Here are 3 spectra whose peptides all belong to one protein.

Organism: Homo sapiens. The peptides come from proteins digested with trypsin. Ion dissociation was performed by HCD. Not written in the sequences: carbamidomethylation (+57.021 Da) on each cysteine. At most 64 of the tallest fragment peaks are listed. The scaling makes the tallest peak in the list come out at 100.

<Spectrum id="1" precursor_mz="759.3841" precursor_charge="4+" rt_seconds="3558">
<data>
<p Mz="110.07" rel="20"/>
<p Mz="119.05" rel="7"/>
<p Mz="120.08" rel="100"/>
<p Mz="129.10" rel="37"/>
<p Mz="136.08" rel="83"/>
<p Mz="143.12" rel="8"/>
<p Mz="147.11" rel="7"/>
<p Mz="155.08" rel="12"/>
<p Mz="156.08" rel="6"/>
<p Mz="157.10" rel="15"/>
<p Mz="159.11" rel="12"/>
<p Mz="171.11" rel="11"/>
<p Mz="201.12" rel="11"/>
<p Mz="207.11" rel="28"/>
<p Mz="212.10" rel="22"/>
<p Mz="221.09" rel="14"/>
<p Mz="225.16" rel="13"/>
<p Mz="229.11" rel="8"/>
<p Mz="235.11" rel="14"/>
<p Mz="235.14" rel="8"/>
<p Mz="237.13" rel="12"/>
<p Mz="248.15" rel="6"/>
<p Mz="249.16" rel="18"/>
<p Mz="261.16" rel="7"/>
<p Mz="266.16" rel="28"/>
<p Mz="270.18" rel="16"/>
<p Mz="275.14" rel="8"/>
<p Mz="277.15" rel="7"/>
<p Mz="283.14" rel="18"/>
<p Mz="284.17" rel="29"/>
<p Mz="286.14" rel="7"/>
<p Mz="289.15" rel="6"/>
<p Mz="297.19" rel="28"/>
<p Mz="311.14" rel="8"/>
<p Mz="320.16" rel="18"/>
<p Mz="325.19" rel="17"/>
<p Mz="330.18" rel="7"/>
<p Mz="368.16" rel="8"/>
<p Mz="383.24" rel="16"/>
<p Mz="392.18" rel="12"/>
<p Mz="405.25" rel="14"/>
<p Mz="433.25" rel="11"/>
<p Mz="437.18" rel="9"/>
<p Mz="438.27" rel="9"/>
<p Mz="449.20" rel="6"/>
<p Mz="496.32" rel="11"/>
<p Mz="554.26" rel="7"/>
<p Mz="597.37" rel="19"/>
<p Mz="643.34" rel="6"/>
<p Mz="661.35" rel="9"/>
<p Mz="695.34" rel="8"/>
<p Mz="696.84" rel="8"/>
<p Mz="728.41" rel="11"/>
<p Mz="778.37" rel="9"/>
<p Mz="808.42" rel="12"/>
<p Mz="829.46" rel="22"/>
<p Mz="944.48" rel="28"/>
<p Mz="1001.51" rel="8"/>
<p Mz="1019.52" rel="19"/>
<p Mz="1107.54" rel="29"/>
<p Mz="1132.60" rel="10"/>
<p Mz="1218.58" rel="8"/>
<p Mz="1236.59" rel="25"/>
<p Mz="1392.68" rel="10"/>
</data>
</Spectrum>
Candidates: {"LGVYIDFPGGILSFYGVEYDTMTLVHK": "99%"}
Interpreted peaks: 110.07 -> imm(H) | 120.08 -> imm(F) | 129.10 -> y1-H2O+ | 136.08 -> imm(Y) | 143.12 -> a2+ | 147.11 -> y1+ | 155.08 -> internal-PG | 157.10 -> internal-GV | 171.11 -> b2+ | 201.12 -> internal-LS | 207.11 -> internal-SF-CO | 212.10 -> internal-PGG | 221.09 -> internal-YG | 235.11 -> internal-SF | 237.13 -> internal-VH | 266.16 -> y2-H2O+ | 270.18 -> b3+ | 277.15 -> y7+++ | 283.14 -> internal-FY-CO | 284.17 -> y2+ | 286.14 -> internal-GVE | 311.14 -> internal-FY | 320.16 -> internal-GVY | 325.19 -> internal-PGGI | 368.16 -> internal-FYG | 383.24 -> y3+ | 392.18 -> internal-YID | 438.27 -> internal-PGGIL | 449.20 -> internal-YGVE | 496.32 -> y4+ | 597.37 -> y5+ | 643.34 -> b6-H2O+ | 661.35 -> b6+ | 696.84 -> y12++ | 728.41 -> y6+ | 778.37 -> y13++ | 808.42 -> b7+ | 829.46 -> y7+ | 944.48 -> y8+ | 1001.51 -> b10-H2O+ | 1019.52 -> b10+ | 1107.54 -> y9+ | 1132.60 -> b11+ | 1218.58 -> y10-H2O+ | 1236.59 -> y10+ | 1392.68 -> y12+

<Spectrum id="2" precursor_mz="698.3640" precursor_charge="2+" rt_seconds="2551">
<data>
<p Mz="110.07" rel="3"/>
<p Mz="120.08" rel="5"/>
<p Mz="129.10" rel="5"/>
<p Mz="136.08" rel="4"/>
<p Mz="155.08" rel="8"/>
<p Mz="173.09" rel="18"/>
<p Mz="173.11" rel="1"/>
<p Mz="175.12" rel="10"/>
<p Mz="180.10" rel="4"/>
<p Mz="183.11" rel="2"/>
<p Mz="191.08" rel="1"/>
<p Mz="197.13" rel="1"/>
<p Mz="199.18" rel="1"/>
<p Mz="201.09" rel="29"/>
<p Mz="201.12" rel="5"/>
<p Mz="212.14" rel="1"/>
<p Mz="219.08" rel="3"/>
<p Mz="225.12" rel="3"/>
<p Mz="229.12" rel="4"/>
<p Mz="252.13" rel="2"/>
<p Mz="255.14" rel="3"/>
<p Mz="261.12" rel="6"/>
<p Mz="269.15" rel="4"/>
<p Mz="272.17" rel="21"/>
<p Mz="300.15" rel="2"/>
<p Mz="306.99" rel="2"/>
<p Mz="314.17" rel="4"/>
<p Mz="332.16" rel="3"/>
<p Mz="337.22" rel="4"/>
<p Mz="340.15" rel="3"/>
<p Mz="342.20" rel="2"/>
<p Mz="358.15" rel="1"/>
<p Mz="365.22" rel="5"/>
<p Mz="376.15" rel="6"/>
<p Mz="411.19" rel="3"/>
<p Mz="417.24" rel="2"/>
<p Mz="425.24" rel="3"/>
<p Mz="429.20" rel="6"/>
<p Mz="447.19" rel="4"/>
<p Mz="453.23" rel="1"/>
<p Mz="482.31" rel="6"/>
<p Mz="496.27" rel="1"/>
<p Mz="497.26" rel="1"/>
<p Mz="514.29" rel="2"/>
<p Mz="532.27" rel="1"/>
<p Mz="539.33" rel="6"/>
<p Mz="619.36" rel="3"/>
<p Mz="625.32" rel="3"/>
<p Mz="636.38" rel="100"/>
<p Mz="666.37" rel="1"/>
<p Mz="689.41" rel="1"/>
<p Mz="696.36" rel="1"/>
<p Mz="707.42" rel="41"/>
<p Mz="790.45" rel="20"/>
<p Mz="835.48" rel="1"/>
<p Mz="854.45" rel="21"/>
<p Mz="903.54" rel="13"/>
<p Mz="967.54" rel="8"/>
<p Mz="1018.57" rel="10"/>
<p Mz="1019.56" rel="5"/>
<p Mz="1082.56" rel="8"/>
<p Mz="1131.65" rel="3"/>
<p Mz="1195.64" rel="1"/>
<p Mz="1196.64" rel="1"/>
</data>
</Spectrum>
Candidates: {"AELDLM(ox)APGPLPR": "99%"}
Interpreted peaks: 155.08 -> internal-PG | 173.09 -> a2+ | 175.12 -> y1+ | 191.08 -> internal-M(ox)A-CO | 201.09 -> b2+ | 201.12 -> internal-LD-CO | 219.08 -> internal-M(ox)A | 229.12 -> internal-LD | 252.13 -> internal-PGP | 255.14 -> y2-NH3+ | 261.12 -> internal-LM(ox) | 272.17 -> y2+ | 314.17 -> b3+ | 332.16 -> internal-LM(ox)A | 342.20 -> internal-LDL | 365.22 -> internal-PGPL | 376.15 -> internal-DLM(ox) | 411.19 -> b4-H2O+ | 429.20 -> b4+ | 447.19 -> internal-DLM(ox)A | 482.31 -> y4+ | 539.33 -> y5+ | 619.36 -> y6-NH3+ | 625.32 -> b6-CH4SO+ | 636.38 -> y6+ | 666.37 -> p-CH4SO++ | 696.36 -> b7-CH4SO+ | 707.42 -> y7+ | 790.45 -> y8-CH4SO+ | 854.45 -> y8+ | 903.54 -> y9-CH4SO+ | 967.54 -> y9+ | 1018.57 -> y10-CH4SO+ | 1082.56 -> y10+ | 1131.65 -> y11-CH4SO+ | 1195.64 -> y11+ | 1196.64 -> y11+ isotope

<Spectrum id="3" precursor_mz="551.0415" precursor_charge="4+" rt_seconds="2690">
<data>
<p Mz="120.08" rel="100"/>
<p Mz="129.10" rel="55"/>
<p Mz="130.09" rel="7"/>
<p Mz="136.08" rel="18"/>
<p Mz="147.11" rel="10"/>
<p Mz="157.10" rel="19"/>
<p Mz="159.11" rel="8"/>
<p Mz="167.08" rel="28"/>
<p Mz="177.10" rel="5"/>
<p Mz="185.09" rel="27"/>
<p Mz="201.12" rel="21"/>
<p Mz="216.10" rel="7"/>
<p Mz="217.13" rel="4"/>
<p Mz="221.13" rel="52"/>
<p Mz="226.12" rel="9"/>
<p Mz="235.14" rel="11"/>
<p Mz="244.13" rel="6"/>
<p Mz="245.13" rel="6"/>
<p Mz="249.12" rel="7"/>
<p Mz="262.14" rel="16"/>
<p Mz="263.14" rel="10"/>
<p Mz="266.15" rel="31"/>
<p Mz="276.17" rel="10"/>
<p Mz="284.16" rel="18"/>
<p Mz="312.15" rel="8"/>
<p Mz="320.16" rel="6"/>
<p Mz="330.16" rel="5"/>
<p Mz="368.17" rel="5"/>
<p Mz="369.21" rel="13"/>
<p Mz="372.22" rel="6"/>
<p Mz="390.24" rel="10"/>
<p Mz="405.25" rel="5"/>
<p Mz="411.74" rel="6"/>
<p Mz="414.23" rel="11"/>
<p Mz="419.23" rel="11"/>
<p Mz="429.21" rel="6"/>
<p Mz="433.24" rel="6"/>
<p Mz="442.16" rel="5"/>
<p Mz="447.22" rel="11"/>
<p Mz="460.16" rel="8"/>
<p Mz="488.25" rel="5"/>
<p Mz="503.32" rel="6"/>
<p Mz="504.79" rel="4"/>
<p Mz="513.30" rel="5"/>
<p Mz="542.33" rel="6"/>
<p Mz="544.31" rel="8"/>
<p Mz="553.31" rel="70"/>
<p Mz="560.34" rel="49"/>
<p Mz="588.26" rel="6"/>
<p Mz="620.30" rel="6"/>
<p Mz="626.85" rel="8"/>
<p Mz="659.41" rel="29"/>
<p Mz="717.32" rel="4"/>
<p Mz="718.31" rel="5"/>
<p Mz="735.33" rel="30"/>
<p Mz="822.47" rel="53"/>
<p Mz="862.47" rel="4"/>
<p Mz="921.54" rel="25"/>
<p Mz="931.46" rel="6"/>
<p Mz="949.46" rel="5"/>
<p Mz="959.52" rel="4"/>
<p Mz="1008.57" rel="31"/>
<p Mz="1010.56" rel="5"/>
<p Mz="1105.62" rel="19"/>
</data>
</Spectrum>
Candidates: {"FKNTEDITFPSVYVGLKDK": "99%"}
Interpreted peaks: 120.08 -> imm(F) | 129.10 -> y1-H2O+ | 130.09 -> y1-NH3+ | 136.08 -> imm(Y) | 147.11 -> y1+ | 157.10 -> internal-VG | 167.08 -> internal-PS-H2O | 185.09 -> internal-PS | 216.10 -> internal-NT | 217.13 -> internal-FP-CO | 221.13 -> internal-TF-CO | 235.14 -> internal-VY-CO | 244.13 -> y2-H2O+ | 245.13 -> internal-FP | 249.12 -> internal-TF | 262.14 -> y2+ | 263.14 -> internal-VY | 266.15 -> internal-PSV-H2O | 276.17 -> b2+ | 284.16 -> internal-PSV | 312.15 -> internal-DIT-H2O | 320.16 -> internal-YVG | 330.16 -> internal-DIT | 368.17 -> b6++ | 369.21 -> y10+++ | 372.22 -> y3-H2O+ | 390.24 -> y3+ | 411.74 -> y7++ | 414.23 -> internal-GLKD | 419.23 -> internal-VYVG | 433.24 -> internal-YVGL | 447.22 -> internal-PSVY | 460.16 -> internal-NTED | 503.32 -> y4+ | 504.79 -> y9++ | 542.33 -> y5-H2O+ | 544.31 -> y10-H2O++ | 553.31 -> y10++ | 560.34 -> y5+ | 620.30 -> b5+ | 626.85 -> y11++ | 659.41 -> y6+ | 717.32 -> b6-H2O+ | 718.31 -> b6-NH3+ | 735.33 -> b6+ | 822.47 -> y7+ | 921.54 -> y8+ | 931.46 -> b8-H2O+ | 949.46 -> b8+ | 1008.57 -> y9+ | 1105.62 -> y10+

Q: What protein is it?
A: Tripartite motif-containing protein 16 (TRIM16, O95361).

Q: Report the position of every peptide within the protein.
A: AELDLMAPGPLPR (2-14), FKNTEDITFPSVYVGLKDK (288-306), LGVYIDFPGGILSFYGVEYDTMTLVHK (495-521).

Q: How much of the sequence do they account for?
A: 59 of 564 residues covered (10%).